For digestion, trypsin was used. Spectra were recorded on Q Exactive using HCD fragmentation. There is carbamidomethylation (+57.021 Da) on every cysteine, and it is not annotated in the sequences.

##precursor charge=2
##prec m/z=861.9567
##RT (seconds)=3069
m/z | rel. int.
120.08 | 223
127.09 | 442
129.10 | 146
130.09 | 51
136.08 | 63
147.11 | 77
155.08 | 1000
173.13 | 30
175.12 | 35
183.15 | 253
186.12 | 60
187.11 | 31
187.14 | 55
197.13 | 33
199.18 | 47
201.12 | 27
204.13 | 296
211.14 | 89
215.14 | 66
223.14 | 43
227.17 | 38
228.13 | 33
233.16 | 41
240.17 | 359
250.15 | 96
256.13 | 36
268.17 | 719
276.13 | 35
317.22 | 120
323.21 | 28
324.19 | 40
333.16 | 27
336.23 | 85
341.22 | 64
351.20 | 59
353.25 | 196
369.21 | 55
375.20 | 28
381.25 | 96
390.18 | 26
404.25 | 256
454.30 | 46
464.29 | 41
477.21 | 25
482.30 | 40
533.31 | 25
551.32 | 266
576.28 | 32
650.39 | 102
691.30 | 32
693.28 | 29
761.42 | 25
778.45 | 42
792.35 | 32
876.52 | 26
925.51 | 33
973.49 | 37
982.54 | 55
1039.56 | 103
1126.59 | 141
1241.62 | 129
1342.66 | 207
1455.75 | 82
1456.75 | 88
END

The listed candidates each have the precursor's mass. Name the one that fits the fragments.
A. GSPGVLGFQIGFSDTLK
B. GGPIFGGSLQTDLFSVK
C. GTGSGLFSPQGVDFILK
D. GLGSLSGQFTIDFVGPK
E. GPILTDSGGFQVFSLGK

E. How many b and y ions match? 1 for A, 1 for B, 1 for C, 2 for D and 18 for E.

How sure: 99%
Fragment ions: y1 at 147.11 | y2 at 204.13 | y3 at 317.22 | y4 at 404.25 | y5 at 551.32 | y6 at 650.39 | y7 at 778.45 | y8 at 925.51 | y9 at 982.54 | y10 at 1039.56 | y11 at 1126.59 | y12 at 1241.62 | y13 at 1342.66 | y14 at 1455.75 | b2 at 155.08 | b3 at 268.17 | b4 at 381.25 | b5 at 482.30 | y1-H2O at 129.10 | y1-NH3 at 130.09 | y2-H2O at 186.12 | y2-NH3 at 187.11 | y5-H2O at 533.31 | y7-NH3 at 761.42 | b3-H2O at 250.15 | b5-H2O at 464.29 | a2 at 127.09 | a3 at 240.17 | a4 at 353.25 | a5 at 454.30 | int(SL-CO) at 173.13 | int(PI-CO) at 183.15 | int(LT-CO) at 187.14 | int(LT-H2O) at 197.13 | int(IL-CO) at 199.18 | int(SL) at 201.12 | int(PI) at 211.14 | int(LT) at 215.14 | int(IL) at 227.17 | int(QV) at 228.13 | int(FQ) at 276.13 | int(GFQ) at 333.16 | int(FQV) at 375.20 | int(GGFQ) at 390.18 | imm F at 120.08 | y14 isotope at 1456.75